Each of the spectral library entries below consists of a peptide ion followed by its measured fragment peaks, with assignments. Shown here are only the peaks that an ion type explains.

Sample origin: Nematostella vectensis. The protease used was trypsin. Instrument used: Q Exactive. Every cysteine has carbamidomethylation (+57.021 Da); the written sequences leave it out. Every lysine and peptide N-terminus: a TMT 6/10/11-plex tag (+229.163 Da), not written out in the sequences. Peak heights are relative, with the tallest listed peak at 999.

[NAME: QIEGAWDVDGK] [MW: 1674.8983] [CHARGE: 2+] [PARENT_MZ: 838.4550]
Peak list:
159.091[32] [immonium W]
230.169[684] [cleaved tag]
302.112[15] [int WD]
330.232[196] [a1]
358.227[629] [b1]
376.274[105] [y1]
433.296[999] [y2]
443.316[85] [a2]
471.311[241] [b2]
531.297[11] [y3-NH3]
548.322[147] [y3]
572.358[61] [a3]
600.353[282] [b3]
629.379[12] [y4-H2O]
647.389[270] [y4]
657.374[148] [b4]
700.416[96] [a5]
728.410[228] [b5]
762.416[144] [y5]
886.494[41] [a6]
914.489[73] [b6]
948.495[125] [y6]
1012.490[14] [b7-NH3]
1019.532[51] [y7]
1029.516[305] [b7]
1076.553[189] [y8]
1128.583[57] [b8]
1187.584[35] [y9-H2O]
1205.595[144] [y9]
1243.611[282] [b9]
1300.641[26] [b10]
1318.675[135] [y10]
How sure: very strong

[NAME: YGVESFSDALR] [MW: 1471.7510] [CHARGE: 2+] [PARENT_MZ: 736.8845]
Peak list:
112.087[75] [immonium R-NH3]
120.081[308] [immonium F]
136.075[21] [immonium Y]
158.092[169] [y1-NH3]
175.118[916] [y1]
185.128[60] [int AL]
203.066[25] [int SD]
207.112[29] [int SF-CO]
230.169[816] [cleaved tag]
235.107[40] [int SF]
271.175[124] [y2-NH3]
274.102[55] [int SDA]
288.202[64] [y2]
342.212[61] [y3-NH3]
350.133[24] [int FSD]
359.239[999] [y3]
365.237[194] [a1]
393.232[250] [b1]
450.253[188] [b2]
457.239[35] [y4-NH3]
474.265[44] [y4]
521.327[121] [a3]
549.321[198] [b3]
561.297[34] [y5]
650.369[50] [a4]
678.363[306] [b4]
708.364[40] [y6]
747.384[107] [b5-H2O]
765.395[273] [b5]
795.396[205] [y7]
884.470[58] [a6]
894.452[33] [b6-H2O]
906.424[26] [y8-H2O]
912.463[100] [b6]
924.438[119] [y8]
999.496[64] [b7]
1023.506[49] [y9]
1080.528[338] [y10]
1096.511[40] [b8-H2O]
1114.522[584] [b8]
1157.563[22] [a9]
1185.559[206] [b9]
How sure: very strong

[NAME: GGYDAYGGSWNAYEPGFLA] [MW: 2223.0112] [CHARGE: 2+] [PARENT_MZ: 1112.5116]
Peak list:
120.081[433] [immonium F]
136.075[167] [immonium Y]
155.081[852] [int PG]
159.091[184] [immonium W]
177.102[165] [int GF-CO]
186.087[39] [int NA]
203.138[91] [y2]
205.096[62] [int GF]
207.112[38] [int AY-CO]
230.169[299] [cleaved tag]
233.164[151] [int FL-CO]
235.107[32] [int AY]
261.159[141] [int FL]
293.112[44] [int YE]
301.128[45] [int WN]
302.149[999] [int PGF]
318.180[47] [int GFL]
344.211[47] [b2]
350.206[30] [y3]
415.233[234] [int PGFL]
479.278[54] [a3]
504.280[416] [y5]
507.275[58] [b3]
622.301[519] [b4]
693.338[232] [b5]
828.411[65] [a6]
856.399[227] [b6]
913.423[121] [b7]
970.444[112] [b8]
1029.480[58] [a9]
1039.465[63] [b9-H2O]
1057.476[170] [b9]
1215.551[48] [a10]
1225.540[64] [b10-H2O]
1243.548[43] [b10]
1329.596[31] [a11]
1357.595[141] [b11]
1400.629[29] [a12]
1428.633[228] [b12]
1591.682[39] [b13]
1720.730[59] [b14]
How sure: very strong

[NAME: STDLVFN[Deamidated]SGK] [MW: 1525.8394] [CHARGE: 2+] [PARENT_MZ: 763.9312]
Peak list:
120.080[67] [immonium F]
230.169[999] [cleaved tag]
289.206[29] [a1]
317.201[79] [b1]
376.274[226] [y1]
418.247[32] [b2]
433.295[66] [y2]
520.328[241] [y3]
533.275[269] [b3]
635.353[55] [y4]
646.358[110] [b4]
745.427[99] [b5]
782.419[84] [y5]
881.487[40] [y6]
994.568[30] [y7]
1007.527[59] [b7]
How sure: strong